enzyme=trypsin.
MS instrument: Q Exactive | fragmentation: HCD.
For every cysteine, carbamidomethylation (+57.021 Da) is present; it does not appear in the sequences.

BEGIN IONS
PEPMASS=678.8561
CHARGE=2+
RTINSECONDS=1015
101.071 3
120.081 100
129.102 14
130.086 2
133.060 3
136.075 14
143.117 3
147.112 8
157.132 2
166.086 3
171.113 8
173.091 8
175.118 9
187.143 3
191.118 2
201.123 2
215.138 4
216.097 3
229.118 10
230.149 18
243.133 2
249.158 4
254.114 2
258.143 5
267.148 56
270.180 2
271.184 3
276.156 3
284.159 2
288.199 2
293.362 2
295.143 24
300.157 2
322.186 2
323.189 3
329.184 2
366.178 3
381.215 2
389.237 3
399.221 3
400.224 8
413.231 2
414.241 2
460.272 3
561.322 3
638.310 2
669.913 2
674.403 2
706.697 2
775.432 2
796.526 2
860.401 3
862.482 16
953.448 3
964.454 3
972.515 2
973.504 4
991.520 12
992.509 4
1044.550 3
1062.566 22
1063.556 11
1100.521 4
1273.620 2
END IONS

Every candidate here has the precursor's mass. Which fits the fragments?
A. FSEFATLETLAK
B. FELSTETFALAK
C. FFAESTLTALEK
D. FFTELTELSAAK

Answer: C
Matched fragment ions of the b and y series: 3 for A, 1 for B, 11 for C and 4 for D.

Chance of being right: 99%
Peak labels:
* 120.08 = imm F
* 267.15 = a2
* 295.14 = b2
* 1062.57 = y10
* 862.48 = y8
* 129.10 = y1-H2O
* 991.52 = y9
* 1063.56 = b10-H2O
* 147.11 = y1
* 173.09 = internal TA
* 258.14 = y2-H2O
* 973.50 = y9-H2O
* 215.14 = internal TL
* 561.32 = y5
* 1044.55 = y10-H2O
* 187.14 = internal TL-CO
* 389.24 = y3
* 460.27 = y4
* 276.16 = y2
* 366.18 = b3
* 674.40 = y6
* 243.13 = internal LE
* 130.09 = y1-NH3